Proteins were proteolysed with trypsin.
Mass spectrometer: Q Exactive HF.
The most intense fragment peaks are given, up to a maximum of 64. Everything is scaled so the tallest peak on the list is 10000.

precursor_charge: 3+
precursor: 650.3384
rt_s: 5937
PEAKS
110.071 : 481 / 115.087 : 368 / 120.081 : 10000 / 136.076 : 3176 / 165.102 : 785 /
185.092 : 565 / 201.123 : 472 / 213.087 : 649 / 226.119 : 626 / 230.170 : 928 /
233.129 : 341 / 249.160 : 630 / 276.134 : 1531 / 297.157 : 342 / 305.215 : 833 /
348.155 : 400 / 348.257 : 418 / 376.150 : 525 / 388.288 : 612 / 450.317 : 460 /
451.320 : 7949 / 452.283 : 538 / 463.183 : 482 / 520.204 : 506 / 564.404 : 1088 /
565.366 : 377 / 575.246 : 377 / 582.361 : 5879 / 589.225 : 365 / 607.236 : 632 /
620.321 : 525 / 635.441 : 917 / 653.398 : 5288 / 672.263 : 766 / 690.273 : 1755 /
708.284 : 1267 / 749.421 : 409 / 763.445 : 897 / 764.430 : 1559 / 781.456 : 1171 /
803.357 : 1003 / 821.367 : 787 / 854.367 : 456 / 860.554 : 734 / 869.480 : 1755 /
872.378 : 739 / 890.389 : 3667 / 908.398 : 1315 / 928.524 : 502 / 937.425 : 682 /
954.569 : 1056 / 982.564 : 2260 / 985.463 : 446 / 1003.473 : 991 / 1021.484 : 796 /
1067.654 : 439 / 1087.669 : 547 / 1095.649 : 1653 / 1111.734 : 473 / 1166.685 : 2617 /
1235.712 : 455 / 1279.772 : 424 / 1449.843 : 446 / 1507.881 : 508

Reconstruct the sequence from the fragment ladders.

The precursor, m/z 650.3384 with charge state 3+, has neutral mass 1947.993 Da.

y series, C-terminal residue first, counted from water plus a proton (19.018):
y1 451.320: +432.302 = K(+304.21)
y2 582.361: +131.041 = M
y3 653.398: +71.037 = A
y4 781.456: +128.058 = Q
y5 928.524: +147.068 = F
What is left from the last y ion to MH+: 1020.48 = a stretch of undetermined residues

b ions: N-terminus first, starting mass one proton (1.007):
b2 213.087: +212.080 = a gap that fits D + P (order open)
b3 376.150: +163.063 = Y
b4 463.183: +87.033 = S
b5 520.204: +57.021 = G
b6 607.236: +87.032 = S
b7 708.284: +101.048 = T
b8 821.367: +113.083 = L/I
b9 908.398: +87.031 = S
b10 1021.484: +113.086 = L/I

Result: (212.080 Da)YSGSTLSLFQAMK(+304.21), incomplete where a mass is shown. Mass does not tell L from I, so L stands for either.

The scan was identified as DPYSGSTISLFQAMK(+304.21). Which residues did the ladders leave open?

The gap of 212.080 is DP, calculated 212.080.
Its calculated mass is 1947.994 Da, and the precursor gives 1947.993.

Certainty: 98%
Explained peaks:
120.081  immonium F
136.076  immonium Y
185.092  a2
201.123  internal IS
213.087  b2
276.134  internal FQ
305.215  intact tag
348.155  a3
376.150  b3
451.320  y1
463.183  b4
520.204  b5
582.361  y2
589.225  b6-H2O
607.236  b6
653.398  y3
690.273  b7-H2O
708.284  b7
763.445  y4-H2O
764.430  y4-NH3
781.456  y4
803.357  b8-H2O
821.367  b8
890.389  b9-H2O
908.398  b9
928.524  y5
1003.473  b10-H2O
1021.484  b10